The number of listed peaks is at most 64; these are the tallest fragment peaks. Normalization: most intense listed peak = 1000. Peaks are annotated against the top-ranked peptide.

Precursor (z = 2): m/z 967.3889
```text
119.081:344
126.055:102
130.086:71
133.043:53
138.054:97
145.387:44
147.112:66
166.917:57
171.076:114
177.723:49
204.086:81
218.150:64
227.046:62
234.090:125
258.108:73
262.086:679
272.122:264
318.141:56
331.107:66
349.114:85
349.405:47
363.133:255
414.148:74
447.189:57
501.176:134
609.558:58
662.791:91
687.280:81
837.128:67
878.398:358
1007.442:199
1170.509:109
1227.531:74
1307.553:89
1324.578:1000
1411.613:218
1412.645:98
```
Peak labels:
* 147.112 = y1+ +K
* 218.150 = y2+ +A
* 878.398 = y8+
* 1007.442 = y9+ +E
* 1170.509 = y10+ +Y
* 1227.531 = y11+ +G
* 1324.578 = y12+ +P
* 662.791 = y12++
* 1411.613 = y13+ +S
* 262.086 = b2+ +TC[+57.0215]
* 363.133 = b3+ +T
* 130.086 = y1-NH3+
* 1307.553 = y12-NH3+
* 234.090 = a2+
* 331.107 = TC[+57.0215]S-H2O internal
* 349.114 = TC[+57.0215]S internal
* 447.189 = PGYE internal
* 133.043 = imm. C(cam)
Peptide candidates:
1. TC[+57.0215]TC[+57.0215]SPGYEGSNC[+57.0215]ELAK, probability 0.99
Mods: carbamidomethylation on C2, carbamidomethylation on C4 and carbamidomethylation on C13; Chemical formula: C76H120N22O31S3; Error: -1.0 ppm; Protein: Vitamin K-dependent protein Z (PROZ, P22891); Protein positions: 110-126; Protein's organism: Homo sapiens; Precursor neutral mass: 1932.763 Da; Residues the ladder does not order: T1-C2, G10-L15

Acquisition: Material from Homo sapiens was analysed. Sample details: material: urine; clinical group: healthy; extract: protein fraction (ultrafiltration retentate, digested); fraction: fraction 3-5; method: LC-MS/MS, Q Exactive. Fragmentation method: HCD.